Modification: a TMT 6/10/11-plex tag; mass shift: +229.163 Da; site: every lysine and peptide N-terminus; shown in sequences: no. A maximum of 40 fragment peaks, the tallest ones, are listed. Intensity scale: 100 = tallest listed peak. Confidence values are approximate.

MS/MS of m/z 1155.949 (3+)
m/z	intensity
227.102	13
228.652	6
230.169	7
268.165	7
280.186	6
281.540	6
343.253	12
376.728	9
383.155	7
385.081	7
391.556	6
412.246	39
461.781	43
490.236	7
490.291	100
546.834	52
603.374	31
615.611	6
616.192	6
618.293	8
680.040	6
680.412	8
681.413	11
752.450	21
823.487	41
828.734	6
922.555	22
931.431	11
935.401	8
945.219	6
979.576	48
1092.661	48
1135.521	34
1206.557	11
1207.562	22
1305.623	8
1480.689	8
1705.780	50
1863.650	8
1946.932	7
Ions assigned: 227.10 [PE internal]; 230.17 [tag ion]; 343.25 [b1]; 490.24 [y5]; 618.29 [y6]; 681.41 [b5]; 752.45 [b6]; 823.49 [b7]; 922.56 [b8]; 931.43 [y9]; 979.58 [b9]; 1092.66 [b10]; 1135.52 [y11]; 1206.56 [y12]; 1305.62 [y13]; 1705.78 [y17]; 1946.93 [y20]
Best match: LPPSGAAVGLLATAAGALPESSVAGFGQQQSGGNR (probable)
Modifications: only the fixed ones
Calculated mass: 3464.8215 Da
Explained intensity: 47%
Bond coverage: 15 of 34
Order not fixed by the main ion series: P2-G5, L11-A15, G16-L18, P19-S22, G25-F26, G27-Q29, S31-R35

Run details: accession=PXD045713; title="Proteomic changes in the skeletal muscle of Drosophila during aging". The sample derives from Drosophila melanogaster. The study asks how the skeletal muscle proteome of Drosophila changes with age, as part of work on the ubiquitin-conjugating enzyme UBE2D/eff in proteostasis. Thoraces from young (1-week) and old (8-week) male w1118 flies (5 biological replicates each) were TMT-labelled, pooled and fractionated, so every run holds all samples. Sample conditions: run type: fraction series; strain: w1118; material: thorax (skeletal muscle), male; mixed conditions: age 1 week and 8 weeks; fraction: 10. Digestion was done with trypsin. Tandem mass spectra were obtained on Orbitrap Fusion by means of HCD fragmentation.